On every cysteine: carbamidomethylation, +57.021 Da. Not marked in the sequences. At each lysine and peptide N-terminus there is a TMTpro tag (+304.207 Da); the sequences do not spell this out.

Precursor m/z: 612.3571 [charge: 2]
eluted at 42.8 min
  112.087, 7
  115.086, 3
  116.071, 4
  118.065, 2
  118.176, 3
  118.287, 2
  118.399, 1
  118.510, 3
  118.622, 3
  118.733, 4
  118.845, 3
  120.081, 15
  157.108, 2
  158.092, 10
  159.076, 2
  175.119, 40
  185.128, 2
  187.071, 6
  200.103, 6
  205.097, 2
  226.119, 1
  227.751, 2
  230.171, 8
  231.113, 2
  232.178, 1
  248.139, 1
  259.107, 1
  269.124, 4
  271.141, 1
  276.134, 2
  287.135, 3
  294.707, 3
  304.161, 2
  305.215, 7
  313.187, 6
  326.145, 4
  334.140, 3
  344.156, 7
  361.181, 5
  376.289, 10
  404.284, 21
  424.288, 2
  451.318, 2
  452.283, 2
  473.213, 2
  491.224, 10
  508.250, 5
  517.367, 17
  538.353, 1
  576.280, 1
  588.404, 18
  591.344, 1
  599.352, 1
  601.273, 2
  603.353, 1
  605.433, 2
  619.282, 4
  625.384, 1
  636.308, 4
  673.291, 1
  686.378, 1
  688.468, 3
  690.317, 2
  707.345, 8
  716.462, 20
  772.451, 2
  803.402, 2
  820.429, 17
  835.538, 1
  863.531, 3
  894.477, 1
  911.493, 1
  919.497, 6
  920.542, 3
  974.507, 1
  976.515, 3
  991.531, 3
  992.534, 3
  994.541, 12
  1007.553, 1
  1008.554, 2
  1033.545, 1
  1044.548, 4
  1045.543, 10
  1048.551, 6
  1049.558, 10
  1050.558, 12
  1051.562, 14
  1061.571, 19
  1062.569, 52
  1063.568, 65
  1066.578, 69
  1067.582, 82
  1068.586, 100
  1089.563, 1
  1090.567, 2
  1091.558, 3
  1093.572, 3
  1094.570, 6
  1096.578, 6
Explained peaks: 175.119 -> y1, 304.161 -> y2, 361.181 -> y3, 508.250 -> y4, 636.308 -> y5, 707.345 -> y6, 820.429 -> y7, 404.284 -> b1, 517.367 -> b2, 588.404 -> b3, 716.462 -> b4, 863.531 -> b5, 920.542 -> b6, 157.108 -> y1-H2O, 158.092 -> y1-NH3, 287.135 -> y2-NH3, 344.156 -> y3-NH3, 491.224 -> y4-NH3, 619.282 -> y5-NH3, 690.317 -> y6-NH3, 803.402 -> y7-NH3, 376.289 -> a1, 688.468 -> a4, 835.538 -> a5, 603.353 -> parent-H2O 2+, 313.187 -> internal LAQ, 334.140 -> internal FGE, 112.087 -> imm. R-NH3, 120.081 -> imm. F, 305.215 -> cleaved tag
Candidate: VLAQFGER
Confidence: almost certain
Also possible: none close
Chemical formula: C49[13C]7H91N13[15N]2O15
Error: +0.2 ppm
Explained intensity: 30%
From protein: Nischarin (NISCH, Q9Y2I1)
Position in protein: 424-431
Species: Homo sapiens

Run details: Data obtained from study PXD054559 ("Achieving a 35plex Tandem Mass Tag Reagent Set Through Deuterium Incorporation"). This sample is of Homo sapiens origin. Sample details: material: cells. Proteolytic enzyme: trypsin. Fragmentation was carried out by HCD.